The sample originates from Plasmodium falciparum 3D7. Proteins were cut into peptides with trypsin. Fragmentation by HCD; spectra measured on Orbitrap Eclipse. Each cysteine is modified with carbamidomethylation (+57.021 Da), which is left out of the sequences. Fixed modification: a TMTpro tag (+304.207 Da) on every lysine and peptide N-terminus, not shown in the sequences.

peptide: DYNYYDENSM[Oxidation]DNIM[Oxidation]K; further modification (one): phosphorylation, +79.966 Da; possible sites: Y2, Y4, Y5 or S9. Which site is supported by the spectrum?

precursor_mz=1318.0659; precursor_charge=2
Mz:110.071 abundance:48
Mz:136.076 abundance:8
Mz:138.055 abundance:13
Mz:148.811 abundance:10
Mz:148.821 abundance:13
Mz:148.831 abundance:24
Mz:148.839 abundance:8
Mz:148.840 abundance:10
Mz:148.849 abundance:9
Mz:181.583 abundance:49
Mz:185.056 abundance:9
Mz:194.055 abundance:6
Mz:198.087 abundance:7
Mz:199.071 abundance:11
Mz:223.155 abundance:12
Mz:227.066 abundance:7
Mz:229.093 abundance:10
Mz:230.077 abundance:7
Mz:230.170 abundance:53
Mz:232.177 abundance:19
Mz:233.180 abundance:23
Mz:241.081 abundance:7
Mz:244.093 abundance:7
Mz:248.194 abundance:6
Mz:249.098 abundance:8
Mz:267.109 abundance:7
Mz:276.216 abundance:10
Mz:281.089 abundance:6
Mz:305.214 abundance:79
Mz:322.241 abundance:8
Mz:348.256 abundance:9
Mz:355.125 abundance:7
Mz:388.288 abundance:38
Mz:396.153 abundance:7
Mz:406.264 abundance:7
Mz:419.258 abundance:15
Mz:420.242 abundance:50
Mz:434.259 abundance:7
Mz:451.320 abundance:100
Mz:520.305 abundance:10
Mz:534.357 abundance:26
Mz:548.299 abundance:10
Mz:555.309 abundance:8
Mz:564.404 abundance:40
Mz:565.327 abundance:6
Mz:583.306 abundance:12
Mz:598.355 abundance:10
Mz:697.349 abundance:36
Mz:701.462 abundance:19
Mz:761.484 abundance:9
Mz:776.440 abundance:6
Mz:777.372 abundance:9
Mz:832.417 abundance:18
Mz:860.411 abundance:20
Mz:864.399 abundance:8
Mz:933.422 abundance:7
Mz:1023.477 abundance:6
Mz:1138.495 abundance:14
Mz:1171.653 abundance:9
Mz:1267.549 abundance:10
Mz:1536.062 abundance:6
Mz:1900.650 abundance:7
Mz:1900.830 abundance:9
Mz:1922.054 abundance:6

Ion evidence (b5 at 1023.477, b6 at 1138.495 and b7 at 1267.549) fits S9, not Y5. Checked against b4 at 860.411, b6 at 1138.495 and b7 at 1267.549: S9 fits, no fit for Y4. The fragment evidence, b3 at 697.349, b4 at 860.411 and b6 at 1138.495, agrees with S9 but not with Y2. Assigned site S9: DYNYYDENS[Phospho]M[Oxidation]DNIM[Oxidation]K.

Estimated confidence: high, 99%
Peaks accounted for:
m/z 451.320: y1
m/z 305.214: tag ion
m/z 420.242: b1
m/z 697.349: b3
m/z 534.357: y2-CH4SO
m/z 860.411: b4
m/z 832.417: a4
m/z 1138.495: b6
m/z 583.306: b2
m/z 598.355: y2
m/z 1267.549: b7
m/z 761.484: y4-CH4SO
m/z 136.076: imm Y
m/z 555.309: a2
m/z 1023.477: b5